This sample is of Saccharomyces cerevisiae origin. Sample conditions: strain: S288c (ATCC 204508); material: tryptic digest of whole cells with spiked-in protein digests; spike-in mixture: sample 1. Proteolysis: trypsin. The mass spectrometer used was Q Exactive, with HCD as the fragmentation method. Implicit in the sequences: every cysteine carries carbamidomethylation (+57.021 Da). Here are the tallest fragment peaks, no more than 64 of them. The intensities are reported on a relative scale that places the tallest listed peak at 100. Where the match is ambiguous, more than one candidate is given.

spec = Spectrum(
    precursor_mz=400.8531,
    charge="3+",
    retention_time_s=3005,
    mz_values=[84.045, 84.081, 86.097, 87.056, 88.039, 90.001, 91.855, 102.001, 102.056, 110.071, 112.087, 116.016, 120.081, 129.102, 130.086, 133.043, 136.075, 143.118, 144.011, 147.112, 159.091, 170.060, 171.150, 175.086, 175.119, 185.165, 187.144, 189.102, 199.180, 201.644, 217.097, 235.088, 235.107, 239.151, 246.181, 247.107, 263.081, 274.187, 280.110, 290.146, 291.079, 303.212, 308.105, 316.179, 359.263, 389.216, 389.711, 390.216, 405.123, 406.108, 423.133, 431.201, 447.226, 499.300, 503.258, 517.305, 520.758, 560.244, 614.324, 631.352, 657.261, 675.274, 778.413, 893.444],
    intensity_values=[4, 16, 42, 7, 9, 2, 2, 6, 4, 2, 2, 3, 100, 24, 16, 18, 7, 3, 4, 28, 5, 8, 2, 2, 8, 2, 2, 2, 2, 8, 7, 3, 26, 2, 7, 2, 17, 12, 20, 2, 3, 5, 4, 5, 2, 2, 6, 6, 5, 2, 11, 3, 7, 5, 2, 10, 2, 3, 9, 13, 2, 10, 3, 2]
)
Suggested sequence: CFDFNDVRK [high]
Modifications: only the fixed ones; Monoisotopic mass: 1199.5393 Da; Bond coverage: 8 of 8; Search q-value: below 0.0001; Species: Saccharomyces cerevisiae
Assignments: immonium K-NH3 = 84.081; immonium N = 87.056; immonium D = 88.039; immonium R-NH3 = 112.087; immonium F = 120.081; y1-H2O = 129.102; y1-NH3 = 130.086; a1 = 133.043; y1 = 147.112; y3^2 = 201.644; a2 = 280.110; y2 = 303.212; b2 = 308.105; y5^2 = 316.179; y6^2 = 389.711; b3-H2O = 405.123; b3 = 423.133; y7^2 = 447.226; y4-H2O = 499.300; y4 = 517.305; y8^2 = 520.758; y5-NH3 = 614.324; y5 = 631.352; y6 = 778.413; y7 = 893.444